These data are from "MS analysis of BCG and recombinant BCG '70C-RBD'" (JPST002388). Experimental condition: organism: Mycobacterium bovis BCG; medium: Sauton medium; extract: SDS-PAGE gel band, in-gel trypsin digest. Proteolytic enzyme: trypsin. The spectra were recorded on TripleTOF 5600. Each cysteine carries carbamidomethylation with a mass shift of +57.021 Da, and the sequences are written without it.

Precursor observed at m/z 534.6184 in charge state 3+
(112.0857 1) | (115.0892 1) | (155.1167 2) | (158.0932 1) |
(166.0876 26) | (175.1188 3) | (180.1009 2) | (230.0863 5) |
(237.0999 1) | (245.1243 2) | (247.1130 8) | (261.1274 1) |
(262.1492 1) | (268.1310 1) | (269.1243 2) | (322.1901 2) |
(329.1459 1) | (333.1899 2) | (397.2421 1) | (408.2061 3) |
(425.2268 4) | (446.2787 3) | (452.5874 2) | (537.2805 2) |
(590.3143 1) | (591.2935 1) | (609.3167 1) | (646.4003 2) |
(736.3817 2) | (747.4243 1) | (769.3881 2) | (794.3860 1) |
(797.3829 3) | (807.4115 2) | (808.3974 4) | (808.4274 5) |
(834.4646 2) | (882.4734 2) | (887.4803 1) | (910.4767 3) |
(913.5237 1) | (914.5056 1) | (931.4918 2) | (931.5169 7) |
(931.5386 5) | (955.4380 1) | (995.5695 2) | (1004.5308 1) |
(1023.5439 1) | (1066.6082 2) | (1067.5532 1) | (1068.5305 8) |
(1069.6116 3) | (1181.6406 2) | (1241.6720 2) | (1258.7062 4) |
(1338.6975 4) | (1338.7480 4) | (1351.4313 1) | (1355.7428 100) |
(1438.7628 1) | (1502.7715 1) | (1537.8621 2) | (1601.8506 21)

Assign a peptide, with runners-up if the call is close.
VM[+15.9949]PGNRPSTSILASR
Reliability: 99%

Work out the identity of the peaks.
R-NH3 immonium at 112.09, y1-NH3 at 158.09, y1 at 175.12, y2-NH3 at 245.12, b2 at 247.11, y2 at 262.15, int(PGN) at 269.12, y3 at 333.19, int(PGNR) at 425.23, y4 at 446.28, y13 3+ at 452.59, y6 at 646.40, y7 at 747.42, y8 at 834.46, y9-H2O at 913.52, y9-NH3 at 914.51, y9 at 931.52, y10-H2O at 1069.61, y12-NH3 at 1241.67, y12 at 1258.71, y13-NH3 at 1338.70, y13 at 1355.74, y14 at 1502.77, precursor at 1601.85